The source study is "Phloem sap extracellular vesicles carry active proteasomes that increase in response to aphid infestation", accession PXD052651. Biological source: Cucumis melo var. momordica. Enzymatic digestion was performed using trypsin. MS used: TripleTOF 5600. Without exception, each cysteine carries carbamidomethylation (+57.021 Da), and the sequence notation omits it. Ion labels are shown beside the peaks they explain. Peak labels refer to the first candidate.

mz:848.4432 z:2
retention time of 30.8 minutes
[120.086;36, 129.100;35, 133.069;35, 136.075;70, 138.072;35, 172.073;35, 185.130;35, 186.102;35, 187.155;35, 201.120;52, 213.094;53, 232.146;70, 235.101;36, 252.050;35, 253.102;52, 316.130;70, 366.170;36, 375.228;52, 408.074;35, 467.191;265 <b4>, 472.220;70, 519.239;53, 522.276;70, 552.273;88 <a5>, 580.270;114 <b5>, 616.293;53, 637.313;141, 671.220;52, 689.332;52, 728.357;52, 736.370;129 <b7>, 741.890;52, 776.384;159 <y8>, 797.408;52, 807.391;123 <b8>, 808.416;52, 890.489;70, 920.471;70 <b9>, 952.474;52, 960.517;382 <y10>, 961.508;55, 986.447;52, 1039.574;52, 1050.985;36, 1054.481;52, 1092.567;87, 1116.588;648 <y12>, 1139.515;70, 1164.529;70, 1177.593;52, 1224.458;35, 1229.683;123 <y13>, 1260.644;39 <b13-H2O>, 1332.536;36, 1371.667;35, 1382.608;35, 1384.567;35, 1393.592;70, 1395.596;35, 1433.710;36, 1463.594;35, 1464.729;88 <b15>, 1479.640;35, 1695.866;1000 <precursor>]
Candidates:
- VDDHIGVAISGLTADGR (strong, 90%)
Mods: none
Molecular formula: C71H118N22O26
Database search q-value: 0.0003
Source protein: Proteasome subunit alpha type (E6C27_scaffold82G005560, A0A5A7VC66)
Species: Cucumis melo
Residues whose order the peaks leave open: V1-H4, G6-V7, S10-D15, G16-R17